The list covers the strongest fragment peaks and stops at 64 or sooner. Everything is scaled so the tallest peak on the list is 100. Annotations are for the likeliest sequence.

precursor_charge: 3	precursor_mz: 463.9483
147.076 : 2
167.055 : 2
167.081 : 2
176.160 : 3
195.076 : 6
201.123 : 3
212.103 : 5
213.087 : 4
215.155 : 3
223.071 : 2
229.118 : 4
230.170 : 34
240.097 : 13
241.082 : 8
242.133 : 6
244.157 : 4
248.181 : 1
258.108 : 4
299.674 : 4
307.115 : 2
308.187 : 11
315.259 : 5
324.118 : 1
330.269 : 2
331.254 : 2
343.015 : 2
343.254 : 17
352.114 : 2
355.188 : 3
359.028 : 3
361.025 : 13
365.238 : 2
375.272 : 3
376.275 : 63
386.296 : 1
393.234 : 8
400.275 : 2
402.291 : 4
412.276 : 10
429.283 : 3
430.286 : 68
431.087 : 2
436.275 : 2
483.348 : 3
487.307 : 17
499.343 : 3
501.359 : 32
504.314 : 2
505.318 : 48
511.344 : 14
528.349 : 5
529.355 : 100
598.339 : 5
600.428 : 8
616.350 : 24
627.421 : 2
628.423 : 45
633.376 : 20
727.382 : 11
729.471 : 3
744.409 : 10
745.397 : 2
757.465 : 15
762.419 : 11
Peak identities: 376.275: y(1), 505.318: y(2), 633.376: y(3), 762.419: y(4), 343.254: b(1), 430.286: b(2), 529.355: b(3), 628.423: b(4), 757.465: b(5), 487.307: y(2)-H2O, 244.157: y(2)-H2O^2, 616.350: y(3)-NH3, 308.187: y(3)-H2O^2, 744.409: y(4)-H2O, 745.397: y(4)-NH3, 412.276: b(2)-H2O, 511.344: b(3)-H2O, 315.259: a(1), 402.291: a(2), 501.359: a(3), 600.428: a(4), 729.471: a(5), 201.123: internal VE-CO, 229.118: internal VE, 240.097: internal EQ-H2O, 258.108: internal EQ, 230.170: intact tag
Proposed sequence: (tmt)-LSVVEQEK(tmt)
Confidence: firm
Mods: a TMT 6/10/11-plex tag on the N-terminus and a TMT 6/10/11-plex tag on K8
Molecular formula: C56[13C]8H110N12[15N]2O19
Matched intensity: 82%
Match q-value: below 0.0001
Protein match: phosphopyruvate hydratase (ENO1, A0A3Q2IEM4)
Protein's organism: Equus caballus
Measured neutral mass: 1388.823 Da

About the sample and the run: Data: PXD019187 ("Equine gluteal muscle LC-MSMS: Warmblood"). The biological source of the sample is Equus caballus. Sample conditions: strain: Warmblood; material: gluteus medius muscle; mixed groups: myofibrillar myopathy and control horses in one TMT10 set; extract: RIPA buffer protein extract, tryptic peptides. Cleavage enzyme: trypsin. Mass spectrometer used: Q Exactive HF.